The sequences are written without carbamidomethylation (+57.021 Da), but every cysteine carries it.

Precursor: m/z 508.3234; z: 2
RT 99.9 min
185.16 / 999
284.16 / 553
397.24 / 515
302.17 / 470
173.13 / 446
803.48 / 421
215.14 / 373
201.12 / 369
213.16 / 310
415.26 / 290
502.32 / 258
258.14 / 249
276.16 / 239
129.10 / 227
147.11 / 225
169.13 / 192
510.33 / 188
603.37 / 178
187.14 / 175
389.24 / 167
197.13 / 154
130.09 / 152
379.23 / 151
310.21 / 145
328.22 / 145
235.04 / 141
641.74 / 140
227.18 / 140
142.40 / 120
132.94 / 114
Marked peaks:
m/z 147.11: y1+
m/z 276.16: y2+
m/z 389.24: y3+
m/z 502.32: y4+
m/z 603.37: y5+
m/z 803.48: y7+
m/z 213.16: b2+
m/z 129.10: y1-H2O+
m/z 130.09: y1-NH3+
m/z 258.14: y2-H2O+
m/z 185.16: a2+
m/z 284.16: SLT-H2O internal
m/z 302.17: SLT internal
m/z 310.21: LTL-H2O internal
m/z 328.22: LTL internal
m/z 415.26: LSLT internal
Peptide: VLSLTLIEK (confidence 99%)
PTMs: none | Elemental formula: C47H86N10O14 | Calculated mass: 1014.6325 Da | Error: -0.2 ppm | Matched intensity: 61% | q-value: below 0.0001

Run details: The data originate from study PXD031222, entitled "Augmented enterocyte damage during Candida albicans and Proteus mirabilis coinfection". Organisms in this study: Candida albicans and Proteus mirabilis HI4320. Pellets were bead-beaten in SDS lysis buffer; supernatants were concentrated on C4 SPE. Proteins were reduced, alkylated, acetone-precipitated and digested with trypsin/LysC. Nano-LC on a 50 cm C18 column, positive ESI, Q Exactive HF data-dependent Top15 HCD, label-free. Sample conditions: strain: HI4320; medium: KBM cell culture medium; treatment: none (unconditioned medium); time: 5 h. The enzyme used for digestion was trypsin. MS instrument: Q Exactive HF.